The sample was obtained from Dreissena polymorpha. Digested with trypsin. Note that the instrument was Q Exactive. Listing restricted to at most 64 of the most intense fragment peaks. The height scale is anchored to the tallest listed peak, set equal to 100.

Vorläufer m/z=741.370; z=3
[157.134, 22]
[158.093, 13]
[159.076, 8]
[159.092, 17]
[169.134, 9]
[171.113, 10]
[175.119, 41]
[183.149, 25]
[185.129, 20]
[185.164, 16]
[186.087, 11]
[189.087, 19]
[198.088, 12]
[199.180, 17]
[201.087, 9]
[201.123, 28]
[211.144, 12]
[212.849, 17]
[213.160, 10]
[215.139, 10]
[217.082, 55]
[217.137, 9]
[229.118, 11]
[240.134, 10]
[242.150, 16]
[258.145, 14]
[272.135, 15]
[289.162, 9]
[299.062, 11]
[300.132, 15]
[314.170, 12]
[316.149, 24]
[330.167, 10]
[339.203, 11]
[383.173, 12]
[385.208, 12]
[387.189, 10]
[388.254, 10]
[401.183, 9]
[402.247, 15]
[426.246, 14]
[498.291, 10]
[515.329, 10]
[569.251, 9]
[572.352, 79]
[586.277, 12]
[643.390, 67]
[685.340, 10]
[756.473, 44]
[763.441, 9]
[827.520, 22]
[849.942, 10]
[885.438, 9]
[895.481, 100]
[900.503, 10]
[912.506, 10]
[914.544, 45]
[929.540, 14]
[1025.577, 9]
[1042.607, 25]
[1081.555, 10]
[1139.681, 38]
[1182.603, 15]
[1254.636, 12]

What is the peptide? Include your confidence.
SEVAC(+57.02)DYNAGLQSALAGLINR
Chance of being right: 99%
Not ruled out: none close

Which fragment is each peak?
158.093 y1-NH3, 159.076 int SA, 171.113 int VA, 175.119 y1, 186.087 int NA, 189.087 a2, 201.123 int EV-CO, 217.082 b2, 229.118 int EV, 242.150 int LQ, 272.135 y2-NH3, 289.162 y2, 316.149 b3, 387.189 b4, 402.247 y3, 515.329 y4, 572.352 y5, 643.390 y6, 756.473 y7, 827.520 y8, 914.544 y9, 1025.577 y10-NH3, 1042.607 y10
Apparently also in the isolation window: ALAELVTSGIQPIQNLSVLQK, charge 3, m/z 741.43; its peaks: 185.129 b2, 385.208 b4, 388.254 y3, 498.291 b5, 929.540 y8, 1139.681 y10